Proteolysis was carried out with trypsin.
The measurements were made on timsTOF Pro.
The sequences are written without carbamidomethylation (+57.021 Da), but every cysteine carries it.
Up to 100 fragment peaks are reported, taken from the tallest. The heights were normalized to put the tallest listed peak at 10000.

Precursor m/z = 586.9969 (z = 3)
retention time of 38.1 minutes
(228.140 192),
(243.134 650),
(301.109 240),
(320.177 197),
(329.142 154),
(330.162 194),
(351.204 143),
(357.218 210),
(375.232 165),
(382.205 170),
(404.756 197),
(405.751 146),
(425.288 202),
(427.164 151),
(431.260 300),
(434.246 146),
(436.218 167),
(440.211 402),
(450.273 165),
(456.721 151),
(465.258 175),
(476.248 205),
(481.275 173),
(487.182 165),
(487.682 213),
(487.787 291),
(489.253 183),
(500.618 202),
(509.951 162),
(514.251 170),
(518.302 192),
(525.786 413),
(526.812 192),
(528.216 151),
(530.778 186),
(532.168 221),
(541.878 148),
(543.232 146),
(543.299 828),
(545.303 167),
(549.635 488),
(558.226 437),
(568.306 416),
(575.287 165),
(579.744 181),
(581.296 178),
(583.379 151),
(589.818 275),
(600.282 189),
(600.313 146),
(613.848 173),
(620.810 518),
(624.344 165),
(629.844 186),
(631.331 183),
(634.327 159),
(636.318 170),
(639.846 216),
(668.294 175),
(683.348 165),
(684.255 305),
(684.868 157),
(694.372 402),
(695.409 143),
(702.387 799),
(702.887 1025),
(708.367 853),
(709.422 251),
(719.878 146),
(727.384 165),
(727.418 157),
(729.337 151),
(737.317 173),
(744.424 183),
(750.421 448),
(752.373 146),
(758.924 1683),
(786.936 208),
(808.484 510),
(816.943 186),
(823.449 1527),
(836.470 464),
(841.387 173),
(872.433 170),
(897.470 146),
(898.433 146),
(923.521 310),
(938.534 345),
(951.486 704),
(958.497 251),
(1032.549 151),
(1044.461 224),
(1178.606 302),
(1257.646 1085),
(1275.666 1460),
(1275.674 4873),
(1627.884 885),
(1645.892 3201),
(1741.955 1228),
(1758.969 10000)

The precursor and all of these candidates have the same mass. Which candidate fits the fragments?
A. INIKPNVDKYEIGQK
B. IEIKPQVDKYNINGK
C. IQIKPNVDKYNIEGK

Option B, IEIKPQVDKYNINGK.

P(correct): 99%
Peaks accounted for: [(1758.969, "prec"), (1645.892, "y14"), (758.924, "y13^2+"), (823.449, "y14^2+"), (1275.666, "y11"), (1257.646, "y11-18"), (702.887, "y12^2+ 13C"), (1627.884, "y14-18"), (708.367, "y6"), (702.387, "y12^2+"), (951.486, "y8"), (243.134, "b2"), (808.484, "b7"), (836.470, "y7"), (750.421, "y13-17^2+"), (568.306, "PQVDK internal"), (525.786, "y9^2+"), (440.211, "PQVD internal"), (923.521, "b8"), (1178.606, "y10"), (431.260, "y4"), (589.818, "y10^2+"), (709.422, "b6"), (476.248, "y8^2+"), (404.756, "b7^2+"), (581.296, "y10-17^2+"), (545.303, "y5"), (1032.549, "y9-18")]